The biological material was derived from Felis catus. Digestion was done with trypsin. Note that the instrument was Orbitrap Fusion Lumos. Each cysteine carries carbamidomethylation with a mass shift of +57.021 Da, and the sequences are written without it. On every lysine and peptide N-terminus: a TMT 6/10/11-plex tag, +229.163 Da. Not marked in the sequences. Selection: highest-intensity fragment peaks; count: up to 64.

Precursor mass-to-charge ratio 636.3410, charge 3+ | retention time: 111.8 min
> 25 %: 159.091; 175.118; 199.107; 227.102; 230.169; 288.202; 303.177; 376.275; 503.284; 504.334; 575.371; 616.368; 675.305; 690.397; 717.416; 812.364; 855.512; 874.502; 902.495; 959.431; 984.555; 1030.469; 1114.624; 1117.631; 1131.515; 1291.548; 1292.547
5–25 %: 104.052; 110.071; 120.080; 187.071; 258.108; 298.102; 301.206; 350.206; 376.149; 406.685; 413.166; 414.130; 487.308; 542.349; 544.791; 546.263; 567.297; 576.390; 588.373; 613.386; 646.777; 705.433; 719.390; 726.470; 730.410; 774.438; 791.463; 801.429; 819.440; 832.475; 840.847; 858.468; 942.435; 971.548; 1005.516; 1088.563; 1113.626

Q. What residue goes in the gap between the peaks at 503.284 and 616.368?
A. Peak-to-peak difference 113.084; matches leucine or isoleucine (L/I), residue mass 113.084.

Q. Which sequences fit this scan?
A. LCLTGQWEDAQK (99%)

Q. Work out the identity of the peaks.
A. 902.495 b6, 376.275 y1, 159.091 Imm-W, 690.397 y4, 504.334 y2, 717.416 b4, 230.169 whole tag, 616.368 b3, 575.371 y3, 503.284 b2, 874.502 a6, 774.438 b5, 819.440 y5, 567.297 y7++, 487.308 y2-NH3, 588.373 a3, 801.429 y5-H2O, 1005.516 y6

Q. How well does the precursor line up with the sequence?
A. The m/z calculates to 636.3414, so the error is -0.7 ppm.

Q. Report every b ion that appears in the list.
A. b2, b3, b4, b5 and b6.